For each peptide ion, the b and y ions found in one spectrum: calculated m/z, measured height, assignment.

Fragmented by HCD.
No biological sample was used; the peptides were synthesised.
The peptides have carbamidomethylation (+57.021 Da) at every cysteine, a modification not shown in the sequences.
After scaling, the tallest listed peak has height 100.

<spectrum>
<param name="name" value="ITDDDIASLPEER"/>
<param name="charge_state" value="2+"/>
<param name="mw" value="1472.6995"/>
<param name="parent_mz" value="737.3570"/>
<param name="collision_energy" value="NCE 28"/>
<masses>175.119 215.139 304.162 330.166 433.204 445.193 530.257 560.220 643.341 673.304 680.815 730.373 744.341 801.410 831.373 914.494 944.457 1029.521 1144.548 1259.575 1360.623</masses>
<heights>6 28 12 5 3 8 84 39 22 8 1 61 4 100 3 21 2 12 9 25 8</heights>
<label>"y1" "b2" "y2" "b3" "y3" "b4" "y4" "b5" "y5" "b6" "y12 2+" "y6" "b7" "y7" "b8" "y8" "b9" "y9" "y10" "y11" "y12"</label>
</spectrum>

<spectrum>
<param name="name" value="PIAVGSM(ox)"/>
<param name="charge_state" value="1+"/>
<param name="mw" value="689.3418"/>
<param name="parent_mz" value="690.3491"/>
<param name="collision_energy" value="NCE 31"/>
<masses>166.053 211.144 253.085 282.181 310.107 381.250 409.175 438.271 480.212</masses>
<heights>23 29 19 100 27 29 41 8 26</heights>
<label>"y1" "b2" "y2" "b3" "y3" "b4" "y4" "b5" "y5"</label>
</spectrum>

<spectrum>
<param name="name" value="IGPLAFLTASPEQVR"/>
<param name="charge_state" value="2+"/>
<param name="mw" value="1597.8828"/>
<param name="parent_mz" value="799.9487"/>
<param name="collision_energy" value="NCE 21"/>
<masses>175.119 268.166 274.187 381.250 402.246 452.287 599.355 628.341 712.439 714.896 715.373 743.407 786.410 813.487 884.524 887.458 971.556 1000.542 1147.611 1197.651 1218.648 1325.710 1331.732 1424.778</masses>
<heights>7 6 4 8 3 45 41 59 48 50 100 11 58 18 31 78 17 44 52 2 16 2 1 4</heights>
<label>"y1" "b3" "y2" "b4" "y3" "b5" "b6" "y5" "b7" "y13 2+" "y6" "y14 2+" "y7" "b8" "b9" "y8" "b10" "y9" "y10" "b12" "y11" "b13" "y12" "b14"</label>
</spectrum>

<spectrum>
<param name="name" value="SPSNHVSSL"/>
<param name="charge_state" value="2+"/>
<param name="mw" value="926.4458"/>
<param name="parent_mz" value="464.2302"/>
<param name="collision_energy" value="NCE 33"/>
<masses>110.071 132.102 185.092 219.134 262.117 272.124 306.166 311.651 355.167 386.167 398.683 405.234 420.714 523.226 542.293 622.294 656.336 709.326 743.368 796.358 840.421</masses>
<heights>16 95 52 100 8 3 20 49 37 5 6 3 86 67 16 56 9 39 55 15 15</heights>
<label>"immonium H" "y1" "b2" "y2" "b5 2+" "b3" "y3" "b6 2+" "b7 2+" "b4" "b8 2+" "y4" "y8 2+" "b5" "y5" "b6" "y6" "b7" "y7" "b8" "y8"</label>
</spectrum>

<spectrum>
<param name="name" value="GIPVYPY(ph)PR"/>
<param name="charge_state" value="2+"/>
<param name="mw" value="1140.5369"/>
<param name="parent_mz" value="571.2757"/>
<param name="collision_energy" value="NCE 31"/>
<masses>171.113 175.119 268.166 272.172 306.631 367.234 388.162 486.223 515.201 530.297 612.254 775.317 874.386 971.439</masses>
<heights>3 2 5 3 6 1 18 42 2 1 100 98 17 18</heights>
<label>"b2" "y1" "b3" "y2" "y4 2+" "b4" "y5 2+" "y7 2+" "y3" "b5" "y4" "y5" "y6" "y7"</label>
</spectrum>

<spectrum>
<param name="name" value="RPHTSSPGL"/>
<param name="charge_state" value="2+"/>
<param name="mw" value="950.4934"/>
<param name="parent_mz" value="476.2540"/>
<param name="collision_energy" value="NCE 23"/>
<masses>132.102 254.161 286.176 333.670 373.208 382.196 391.220 410.707 460.240 492.268 561.288 579.300 666.332 698.347 820.406</masses>
<heights>4 36 93 6 12 4 6 38 1 4 4 12 100 30 16</heights>
<label>"y1" "b2" "y3" "b6 2+" "y4" "b7 2+" "b3" "b8 2+" "y5" "b4" "y6" "b5" "b6" "y7" "b8"</label>
</spectrum>

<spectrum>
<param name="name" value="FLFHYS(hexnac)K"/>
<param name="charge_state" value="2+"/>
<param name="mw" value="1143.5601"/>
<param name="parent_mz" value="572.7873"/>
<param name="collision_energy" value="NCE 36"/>
<masses>147.113 261.160 408.228 545.287 708.350 884.415</masses>
<heights>11 33 6 100 77 6</heights>
<label>"y1" "b2" "b3" "b4" "b5" "y5"</label>
</spectrum>